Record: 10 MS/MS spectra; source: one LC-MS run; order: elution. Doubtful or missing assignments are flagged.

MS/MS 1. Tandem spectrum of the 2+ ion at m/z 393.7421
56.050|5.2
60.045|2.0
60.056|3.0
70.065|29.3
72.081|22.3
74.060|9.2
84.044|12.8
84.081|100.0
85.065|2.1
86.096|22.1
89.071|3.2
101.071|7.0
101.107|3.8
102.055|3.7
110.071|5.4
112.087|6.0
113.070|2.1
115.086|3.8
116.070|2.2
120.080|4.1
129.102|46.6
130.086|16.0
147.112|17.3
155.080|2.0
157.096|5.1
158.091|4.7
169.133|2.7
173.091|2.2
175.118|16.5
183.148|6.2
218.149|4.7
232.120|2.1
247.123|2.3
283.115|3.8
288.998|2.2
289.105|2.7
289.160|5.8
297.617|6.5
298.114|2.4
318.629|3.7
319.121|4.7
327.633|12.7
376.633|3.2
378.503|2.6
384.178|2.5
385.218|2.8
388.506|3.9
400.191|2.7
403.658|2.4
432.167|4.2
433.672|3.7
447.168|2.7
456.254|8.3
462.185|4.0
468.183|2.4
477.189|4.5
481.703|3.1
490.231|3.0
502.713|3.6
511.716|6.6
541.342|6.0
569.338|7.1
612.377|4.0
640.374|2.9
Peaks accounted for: y(1) +K 147.112 | y(2) +A 218.149 | b(3) +RVE 385.218 | b(4) +A 456.254 | b(5) +L 569.338 | b(6) +A 640.374 | y(1)-18 129.102 | y(1)-17 130.086 | a(5) 541.342 | a(6) 612.377 | imm V 72.081 | imm E-18 84.044 | imm K-17 84.081 | imm L/I 86.096 | imm K 101.107 | imm E 102.055 | imm R-17 112.087
What it could be:
- RVEALAK [tentative]

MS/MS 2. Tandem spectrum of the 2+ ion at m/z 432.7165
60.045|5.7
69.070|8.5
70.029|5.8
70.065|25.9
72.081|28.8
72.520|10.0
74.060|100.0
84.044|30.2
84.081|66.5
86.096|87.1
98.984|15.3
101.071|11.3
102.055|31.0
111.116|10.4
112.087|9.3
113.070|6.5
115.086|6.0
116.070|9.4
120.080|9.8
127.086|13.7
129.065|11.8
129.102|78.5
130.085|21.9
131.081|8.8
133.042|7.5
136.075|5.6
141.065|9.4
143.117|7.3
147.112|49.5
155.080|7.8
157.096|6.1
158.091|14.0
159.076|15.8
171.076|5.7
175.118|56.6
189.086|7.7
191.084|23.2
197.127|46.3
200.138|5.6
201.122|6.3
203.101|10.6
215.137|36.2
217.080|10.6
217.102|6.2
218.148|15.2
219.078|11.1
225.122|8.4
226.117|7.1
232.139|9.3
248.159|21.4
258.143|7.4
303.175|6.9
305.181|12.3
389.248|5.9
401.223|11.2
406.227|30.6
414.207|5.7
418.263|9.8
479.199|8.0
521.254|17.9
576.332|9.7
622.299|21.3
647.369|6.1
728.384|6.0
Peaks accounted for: y(1) +K 147.112 | y(2) +A 218.148 | y(3) +S 305.181 | y(4) +T 406.227 | y(5) +D 521.254 | y(6) +T 622.299 | y(1)-18 129.102 | y(1)-17 130.085 | y(2)-18 200.138 | y(2)-17 201.122 | b(2)-18 225.122 | a(1) 102.055 | a(2) 215.137 | imm S 60.045 | imm T 74.060 | imm E-18 84.044 | imm K-17 84.081 | imm L/I 86.096
What it could be:
- ELTDTSAK [firm]
Mods: none; Chemical formula: C35H61N9O16; Error: -6.0 ppm; Matched intensity: 53%

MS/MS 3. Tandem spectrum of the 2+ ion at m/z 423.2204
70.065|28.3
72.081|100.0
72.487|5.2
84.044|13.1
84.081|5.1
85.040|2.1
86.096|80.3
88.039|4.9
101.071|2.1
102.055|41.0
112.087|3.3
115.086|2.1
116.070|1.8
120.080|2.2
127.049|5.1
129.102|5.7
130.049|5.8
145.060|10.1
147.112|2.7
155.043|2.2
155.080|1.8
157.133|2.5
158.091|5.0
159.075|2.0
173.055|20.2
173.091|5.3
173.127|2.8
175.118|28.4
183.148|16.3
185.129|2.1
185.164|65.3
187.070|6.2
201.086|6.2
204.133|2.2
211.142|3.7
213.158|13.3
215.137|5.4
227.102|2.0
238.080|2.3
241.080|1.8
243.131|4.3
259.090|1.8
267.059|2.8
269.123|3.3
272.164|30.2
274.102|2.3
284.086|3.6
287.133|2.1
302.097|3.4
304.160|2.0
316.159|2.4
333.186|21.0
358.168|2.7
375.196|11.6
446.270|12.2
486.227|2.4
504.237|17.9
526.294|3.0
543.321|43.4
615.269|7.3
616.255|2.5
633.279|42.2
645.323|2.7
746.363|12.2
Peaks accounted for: y(1) +R 175.118 | y(2) +E 304.160 | y(3) +A 375.196 | y(4) +E 504.237 | y(5) +E 633.279 | y(6) +L 746.363 | b(2) +VL 213.158 | y(1)-17 158.091 | y(2)-17 287.133 | y(3)-17 358.168 | y(4)-18 486.227 | y(5)-18 615.269 | y(5)-17 616.255 | a(2) 185.164 | internal-EA-28 173.091 | internal-EA 201.086 | internal-LE-28 215.137 | internal-EE-18 241.080 | internal-LE 243.131 | internal-EE 259.090 | imm V 72.081 | imm E-18 84.044 | imm L/I 86.096 | imm E 102.055 | imm R-17 112.087
What it could be:
- VLEEAER [firm]
Mods: none; Chemical formula: C35H60N10O14; Error: -3.3 ppm; Matched intensity: 63%

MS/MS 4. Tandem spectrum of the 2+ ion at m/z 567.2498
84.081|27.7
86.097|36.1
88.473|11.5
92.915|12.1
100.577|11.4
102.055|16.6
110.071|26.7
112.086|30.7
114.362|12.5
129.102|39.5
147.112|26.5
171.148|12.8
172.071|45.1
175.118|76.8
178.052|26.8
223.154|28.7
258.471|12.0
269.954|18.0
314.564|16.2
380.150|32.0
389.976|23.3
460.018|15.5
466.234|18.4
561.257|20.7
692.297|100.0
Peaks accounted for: y(1) +R 175.118 | y(4) +QEE 561.257 | y(5) +M 692.297 | b(2) +GN 172.071 | imm E 102.055 | imm R-17 112.086
What it could be:
- GNNGVMQEER [fair]

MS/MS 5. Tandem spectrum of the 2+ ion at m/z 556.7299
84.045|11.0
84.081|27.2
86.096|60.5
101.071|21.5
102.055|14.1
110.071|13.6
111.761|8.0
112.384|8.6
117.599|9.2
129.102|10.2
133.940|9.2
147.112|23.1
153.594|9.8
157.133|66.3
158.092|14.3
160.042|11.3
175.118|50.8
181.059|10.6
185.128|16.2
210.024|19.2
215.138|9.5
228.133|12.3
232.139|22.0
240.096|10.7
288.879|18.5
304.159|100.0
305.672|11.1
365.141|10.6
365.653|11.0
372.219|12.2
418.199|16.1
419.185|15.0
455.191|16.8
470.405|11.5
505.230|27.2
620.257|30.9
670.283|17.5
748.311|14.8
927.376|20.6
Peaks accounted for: none made
What it could be: no peptide assigned

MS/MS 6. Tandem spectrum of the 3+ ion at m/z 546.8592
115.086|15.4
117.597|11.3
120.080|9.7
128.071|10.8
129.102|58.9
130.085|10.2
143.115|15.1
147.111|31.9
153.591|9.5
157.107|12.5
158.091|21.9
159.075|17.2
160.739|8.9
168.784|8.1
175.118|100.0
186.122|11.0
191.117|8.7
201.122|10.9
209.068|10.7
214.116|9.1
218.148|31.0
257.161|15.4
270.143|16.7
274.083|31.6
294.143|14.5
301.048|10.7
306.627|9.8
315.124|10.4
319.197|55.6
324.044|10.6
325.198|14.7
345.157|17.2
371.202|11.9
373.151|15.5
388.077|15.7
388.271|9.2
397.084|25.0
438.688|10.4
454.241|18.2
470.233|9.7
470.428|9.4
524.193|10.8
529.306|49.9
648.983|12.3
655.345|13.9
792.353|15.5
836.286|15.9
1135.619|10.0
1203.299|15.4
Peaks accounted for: none made
What it could be: unidentified

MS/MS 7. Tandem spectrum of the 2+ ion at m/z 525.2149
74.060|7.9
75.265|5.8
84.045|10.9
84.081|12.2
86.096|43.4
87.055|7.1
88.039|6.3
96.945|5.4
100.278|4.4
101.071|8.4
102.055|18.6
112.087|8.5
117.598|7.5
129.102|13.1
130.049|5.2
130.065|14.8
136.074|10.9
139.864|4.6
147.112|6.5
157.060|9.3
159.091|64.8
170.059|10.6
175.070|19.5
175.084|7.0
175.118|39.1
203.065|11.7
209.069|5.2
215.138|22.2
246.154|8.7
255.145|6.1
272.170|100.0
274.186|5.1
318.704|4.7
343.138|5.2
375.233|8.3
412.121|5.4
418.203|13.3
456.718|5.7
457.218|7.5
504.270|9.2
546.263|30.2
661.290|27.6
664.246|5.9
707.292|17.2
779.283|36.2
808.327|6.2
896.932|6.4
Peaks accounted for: y(2) +RA 246.154 | y(4) +GD 418.203 | y(5) +Q 546.263 | y(6) +D 661.290 | b(2) +DS 203.065 | a(1) 88.039 | a(2) 175.070 | internal-QGDR 457.218 | imm Q-17 84.045 | imm Q 101.071 | imm R-17 112.087 | imm W 159.091
What it could be:
- DSWDQGDRA [good]
Mods: none; Chemical formula: C42H60N14O18; Error: -5.5 ppm; Matched intensity: 31%

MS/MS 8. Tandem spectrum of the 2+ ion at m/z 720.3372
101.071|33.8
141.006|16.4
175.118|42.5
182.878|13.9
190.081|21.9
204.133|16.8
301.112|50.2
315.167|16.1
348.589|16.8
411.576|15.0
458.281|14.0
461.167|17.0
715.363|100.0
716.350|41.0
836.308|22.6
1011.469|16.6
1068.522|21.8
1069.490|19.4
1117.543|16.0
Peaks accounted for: y(2) +GK 204.133 | y(7) 715.363 | y(11) 1068.522 | b(3) +DGQ 301.112 | y(3)-18 315.167 | imm Q 101.071
What it could be:
- DGQAGPAQPGDLEGK [good]
Mods: none; Chemical formula: C59H94N18O24; Error: -6.2 ppm; Matched intensity: 47%

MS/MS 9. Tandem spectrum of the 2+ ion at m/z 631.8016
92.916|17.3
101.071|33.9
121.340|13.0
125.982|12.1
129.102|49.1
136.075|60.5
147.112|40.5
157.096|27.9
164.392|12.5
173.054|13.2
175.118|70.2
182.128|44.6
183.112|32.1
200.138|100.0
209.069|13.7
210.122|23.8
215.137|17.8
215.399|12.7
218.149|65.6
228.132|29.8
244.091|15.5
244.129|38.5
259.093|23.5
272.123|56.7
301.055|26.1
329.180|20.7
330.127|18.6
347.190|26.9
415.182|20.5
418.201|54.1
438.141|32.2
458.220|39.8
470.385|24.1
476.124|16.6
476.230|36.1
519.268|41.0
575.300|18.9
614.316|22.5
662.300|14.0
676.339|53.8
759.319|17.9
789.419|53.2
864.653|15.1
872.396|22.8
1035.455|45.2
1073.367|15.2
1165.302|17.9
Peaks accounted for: y(1) +R 175.118 | y(3) +QD 418.201 | y(6) +EPD 759.319 | y(7) +L 872.396 | y(8) +Y 1035.455 | b(2) +QV 228.132 | b(2)-18 210.122 | a(1) 101.071 | a(2) 200.138 | imm Y 136.075
What it could be:
- QVYLEPDQDR [good]
Mods: none; Chemical formula: C54H83N15O20; Error: -4.1 ppm; Matched intensity: 31%

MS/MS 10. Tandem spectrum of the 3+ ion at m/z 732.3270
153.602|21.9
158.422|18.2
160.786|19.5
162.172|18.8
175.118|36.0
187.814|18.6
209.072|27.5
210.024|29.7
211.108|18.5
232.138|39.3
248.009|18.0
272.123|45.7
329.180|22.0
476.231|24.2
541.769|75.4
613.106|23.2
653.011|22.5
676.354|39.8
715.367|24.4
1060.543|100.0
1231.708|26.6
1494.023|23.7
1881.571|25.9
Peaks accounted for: none made
What it could be: unidentified

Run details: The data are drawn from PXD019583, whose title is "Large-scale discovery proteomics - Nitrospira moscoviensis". Source species: Nitrospira moscoviensis. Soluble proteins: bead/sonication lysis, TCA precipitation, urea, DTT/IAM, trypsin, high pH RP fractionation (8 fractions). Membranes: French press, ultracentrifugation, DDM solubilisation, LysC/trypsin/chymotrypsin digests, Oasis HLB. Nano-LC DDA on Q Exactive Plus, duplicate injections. The sample: run type: fraction series; strain: M-1; genome: NZ_CP011801.1; material: cells; medium: NOB mineral salts medium with nitrite; setting: membrane bioreactor, steady state; extract: soluble protein fraction, high pH reversed-phase fractionated; fraction: high pH fraction 1. Protease for the digest: trypsin.